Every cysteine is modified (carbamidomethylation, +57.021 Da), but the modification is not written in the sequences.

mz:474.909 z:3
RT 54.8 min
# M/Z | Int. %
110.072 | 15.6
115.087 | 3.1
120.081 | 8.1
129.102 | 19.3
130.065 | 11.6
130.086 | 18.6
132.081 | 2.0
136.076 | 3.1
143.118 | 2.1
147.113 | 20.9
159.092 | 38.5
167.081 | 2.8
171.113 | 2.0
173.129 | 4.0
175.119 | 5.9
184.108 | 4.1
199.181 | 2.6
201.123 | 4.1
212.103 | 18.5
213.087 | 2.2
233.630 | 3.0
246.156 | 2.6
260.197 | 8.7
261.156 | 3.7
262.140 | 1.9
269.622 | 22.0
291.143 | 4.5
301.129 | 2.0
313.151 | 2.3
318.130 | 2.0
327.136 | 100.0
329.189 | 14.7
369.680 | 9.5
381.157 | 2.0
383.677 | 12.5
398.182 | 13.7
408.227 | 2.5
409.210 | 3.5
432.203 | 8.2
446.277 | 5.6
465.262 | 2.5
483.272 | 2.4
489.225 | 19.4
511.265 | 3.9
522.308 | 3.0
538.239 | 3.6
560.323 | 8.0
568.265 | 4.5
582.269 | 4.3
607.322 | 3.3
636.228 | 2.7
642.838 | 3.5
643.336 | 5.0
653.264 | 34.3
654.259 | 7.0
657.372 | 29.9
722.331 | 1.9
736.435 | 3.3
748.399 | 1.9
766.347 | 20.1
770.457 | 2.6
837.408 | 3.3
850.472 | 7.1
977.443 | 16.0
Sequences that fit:
1. HREDDLPNWLK (very high, 99%)
Formula: C63H95N19O19
Backbone bonds with an ion: 8 of 10
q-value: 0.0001
Measured neutral mass: 1421.705 Da
What each peak is: 147.113 [y1] | 260.197 [y2] | 446.277 [y3] | 560.323 [y4] | 657.372 [y5] | 329.189 [y5++] | 770.457 [y6] | 643.336 [y10++] | 538.239 [b4] | 269.622 [b4++] | 653.264 [b5] | 327.136 [b5++] | 766.347 [b6] | 383.677 [b6++] | 432.203 [b7++] | 977.443 [b8] | 489.225 [b8++] | 582.269 [b9++] | 129.102 [y1-H2O] | 130.086 [y1-NH3] | 318.130 [b5-H2O++] | 184.108 [internal PN-CO] | 212.103 [internal PN] | 301.129 [internal NW] | 398.182 [internal PNW] | 511.265 [internal LPNW] | 110.072 [imm H] | 159.092 [imm W]

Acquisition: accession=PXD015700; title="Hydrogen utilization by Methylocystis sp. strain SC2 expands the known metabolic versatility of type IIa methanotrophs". The analysed material came from Methylocystis hydrogenophila. Experimental condition: strain: SC2; material: cells. The protein sample was treated with trypsin for digestion. Acquisition instrument: Q Exactive.